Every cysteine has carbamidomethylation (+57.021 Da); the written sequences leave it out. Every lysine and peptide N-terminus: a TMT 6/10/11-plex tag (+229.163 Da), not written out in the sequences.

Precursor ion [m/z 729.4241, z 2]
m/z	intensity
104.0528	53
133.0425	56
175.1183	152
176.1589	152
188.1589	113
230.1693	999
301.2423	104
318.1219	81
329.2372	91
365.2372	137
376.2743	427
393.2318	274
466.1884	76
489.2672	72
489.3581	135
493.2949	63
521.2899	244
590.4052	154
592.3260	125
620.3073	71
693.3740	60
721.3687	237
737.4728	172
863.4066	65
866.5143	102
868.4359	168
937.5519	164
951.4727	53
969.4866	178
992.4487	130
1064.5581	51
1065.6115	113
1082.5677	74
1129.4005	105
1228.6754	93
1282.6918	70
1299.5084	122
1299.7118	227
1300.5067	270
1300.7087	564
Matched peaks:
230.1693	tag ion
376.2743	y(1)
393.2318	b(1)
521.2899	b(2)
721.3687	b(4)
969.4866	b(6)
737.4728	y(4)
868.4359	b(5)
937.5519	y(6)
590.4052	y(3)
365.2372	a(1)
489.3581	y(2)
592.3260	b(3)
1065.6115	y(7)
866.5143	y(5)
1082.5677	b(7)
493.2949	a(2)
693.3740	a(4)
951.4727	b(6)-H2O
1064.5581	b(7)-H2O
Candidates, best first: {"YQAEFTIK": "99%"}
PTMs: only the fixed ones; Theoretical neutral mass: 1456.8332 Da; Precursor error: +0.3 ppm; Intensity explained: 60%; Protein match: Dystroglycan (NEMVEDRAFT_v1g237734, A7REW4); Protein positions: 119-126; Measured neutral mass: 1456.834 Da; Order taken from the database: none

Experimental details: The sample was obtained from Nematostella vectensis. The sample: material: decellularized mesoglea (extracellular matrix). Digested with trypsin. MS/MS acquired on Q Exactive.